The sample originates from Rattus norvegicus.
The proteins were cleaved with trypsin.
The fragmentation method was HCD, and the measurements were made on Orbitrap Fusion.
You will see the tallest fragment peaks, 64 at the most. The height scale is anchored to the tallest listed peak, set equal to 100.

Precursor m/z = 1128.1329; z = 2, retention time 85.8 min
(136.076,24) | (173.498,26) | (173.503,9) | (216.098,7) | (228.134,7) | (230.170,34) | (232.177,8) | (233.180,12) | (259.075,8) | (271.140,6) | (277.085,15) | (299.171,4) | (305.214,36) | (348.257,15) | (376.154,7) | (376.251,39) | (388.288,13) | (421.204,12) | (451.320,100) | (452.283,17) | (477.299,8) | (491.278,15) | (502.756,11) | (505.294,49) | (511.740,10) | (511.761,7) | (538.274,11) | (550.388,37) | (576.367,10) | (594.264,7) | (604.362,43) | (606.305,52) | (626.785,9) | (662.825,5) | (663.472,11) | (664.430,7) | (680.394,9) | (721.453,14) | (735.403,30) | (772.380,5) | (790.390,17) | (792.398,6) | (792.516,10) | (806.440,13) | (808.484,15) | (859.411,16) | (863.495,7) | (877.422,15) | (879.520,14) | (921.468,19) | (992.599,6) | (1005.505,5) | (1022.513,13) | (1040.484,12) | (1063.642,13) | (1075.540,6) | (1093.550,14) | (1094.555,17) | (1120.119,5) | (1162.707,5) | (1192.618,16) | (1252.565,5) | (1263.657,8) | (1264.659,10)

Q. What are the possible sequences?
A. (tmtpro)-AEVMADTAVALASGNVK(tmtpro)
Certainty: 99%
Could also be: none

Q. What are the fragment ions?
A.
  451.32 y1
  550.39 y2
  664.43 y3
  721.45 y4
  808.48 y5
  879.52 y6
  992.60 y7
  1063.64 y8
  1162.71 y9
  376.25 b1
  505.29 b2
  604.36 b3
  735.40 b4
  806.44 b5
  921.47 b6
  1022.51 b7
  1093.55 b8
  1192.62 b9
  1263.66 b10
  1075.54 b8-H2O
  348.26 a1
  477.30 a2
  576.37 a3
  216.10 ASG internal
  271.14 GNV internal
  305.21 cleaved tag
  1094.56 b8 isotope
  1264.66 b10 isotope

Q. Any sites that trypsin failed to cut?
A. Zero.

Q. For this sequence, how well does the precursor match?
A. Against the calculated m/z of 1128.1317, the error is +1.1 ppm.